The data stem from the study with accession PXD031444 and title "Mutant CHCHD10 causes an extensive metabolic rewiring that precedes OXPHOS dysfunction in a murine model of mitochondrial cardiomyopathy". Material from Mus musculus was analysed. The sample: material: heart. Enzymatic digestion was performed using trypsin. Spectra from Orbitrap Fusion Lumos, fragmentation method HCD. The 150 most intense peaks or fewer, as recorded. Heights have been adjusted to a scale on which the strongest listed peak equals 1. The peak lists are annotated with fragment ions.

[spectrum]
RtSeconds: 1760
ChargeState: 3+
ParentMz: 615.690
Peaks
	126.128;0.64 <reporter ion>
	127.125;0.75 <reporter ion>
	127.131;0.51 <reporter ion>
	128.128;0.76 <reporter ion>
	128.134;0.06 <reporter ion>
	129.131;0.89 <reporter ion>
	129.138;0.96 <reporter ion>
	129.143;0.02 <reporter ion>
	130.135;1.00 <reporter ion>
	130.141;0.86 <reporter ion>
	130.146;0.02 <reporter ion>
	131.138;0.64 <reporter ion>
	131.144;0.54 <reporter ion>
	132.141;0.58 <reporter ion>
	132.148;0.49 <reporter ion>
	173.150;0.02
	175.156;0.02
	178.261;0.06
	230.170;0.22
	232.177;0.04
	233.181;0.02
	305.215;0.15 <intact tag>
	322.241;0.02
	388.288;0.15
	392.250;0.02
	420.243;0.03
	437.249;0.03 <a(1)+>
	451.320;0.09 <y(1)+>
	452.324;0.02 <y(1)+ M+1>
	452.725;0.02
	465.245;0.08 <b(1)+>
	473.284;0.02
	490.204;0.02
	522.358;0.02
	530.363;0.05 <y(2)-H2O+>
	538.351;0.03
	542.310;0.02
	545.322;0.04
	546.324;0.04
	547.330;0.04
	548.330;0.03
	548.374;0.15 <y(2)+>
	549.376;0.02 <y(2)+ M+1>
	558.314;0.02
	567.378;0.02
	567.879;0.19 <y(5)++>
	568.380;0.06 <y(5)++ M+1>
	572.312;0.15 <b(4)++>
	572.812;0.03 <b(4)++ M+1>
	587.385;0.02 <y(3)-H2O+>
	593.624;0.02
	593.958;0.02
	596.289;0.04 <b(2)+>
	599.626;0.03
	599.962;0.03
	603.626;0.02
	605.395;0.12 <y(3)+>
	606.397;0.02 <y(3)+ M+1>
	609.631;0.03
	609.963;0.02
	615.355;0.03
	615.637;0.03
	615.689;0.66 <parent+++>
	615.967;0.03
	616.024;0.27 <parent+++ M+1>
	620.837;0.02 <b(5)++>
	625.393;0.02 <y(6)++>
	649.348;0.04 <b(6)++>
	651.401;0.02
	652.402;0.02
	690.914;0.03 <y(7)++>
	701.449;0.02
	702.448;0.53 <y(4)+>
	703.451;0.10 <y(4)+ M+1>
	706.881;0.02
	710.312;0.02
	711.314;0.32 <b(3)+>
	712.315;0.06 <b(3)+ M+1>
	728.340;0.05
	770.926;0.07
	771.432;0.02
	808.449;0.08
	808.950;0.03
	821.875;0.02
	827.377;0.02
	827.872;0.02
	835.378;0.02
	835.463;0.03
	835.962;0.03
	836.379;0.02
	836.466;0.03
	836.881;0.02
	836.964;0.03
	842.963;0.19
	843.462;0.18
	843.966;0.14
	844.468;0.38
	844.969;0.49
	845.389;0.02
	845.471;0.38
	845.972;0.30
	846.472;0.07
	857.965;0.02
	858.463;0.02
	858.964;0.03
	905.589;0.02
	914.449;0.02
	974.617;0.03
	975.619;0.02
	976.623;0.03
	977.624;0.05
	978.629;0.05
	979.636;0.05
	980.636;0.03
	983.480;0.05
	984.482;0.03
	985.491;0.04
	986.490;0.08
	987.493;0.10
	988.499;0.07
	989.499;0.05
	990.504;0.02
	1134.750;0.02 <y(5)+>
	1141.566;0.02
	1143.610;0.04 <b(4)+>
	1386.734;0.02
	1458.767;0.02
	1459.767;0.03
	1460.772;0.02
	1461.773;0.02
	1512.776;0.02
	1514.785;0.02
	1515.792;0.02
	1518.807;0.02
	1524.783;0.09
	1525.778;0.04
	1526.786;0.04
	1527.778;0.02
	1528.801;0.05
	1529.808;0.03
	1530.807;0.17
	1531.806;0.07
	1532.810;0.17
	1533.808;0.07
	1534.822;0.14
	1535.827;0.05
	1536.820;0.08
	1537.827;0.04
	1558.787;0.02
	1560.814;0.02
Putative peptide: [TMTpro]-C[Carbamidomethyl]MDK[TMTpro]PGPK[TMTpro]
Chance of being right: 0.99
Other candidates: nothing close
Modifications: a TMTpro tag on the N-terminus, carbamidomethylation on C1, a TMTpro tag on K4 and a TMTpro tag on K8; Formula: C62[13C]21H140N14[15N]6O21S2; Theoretical neutral mass: 1844.0470 Da; Bonds covered: 7 of 7; Order taken from the database: none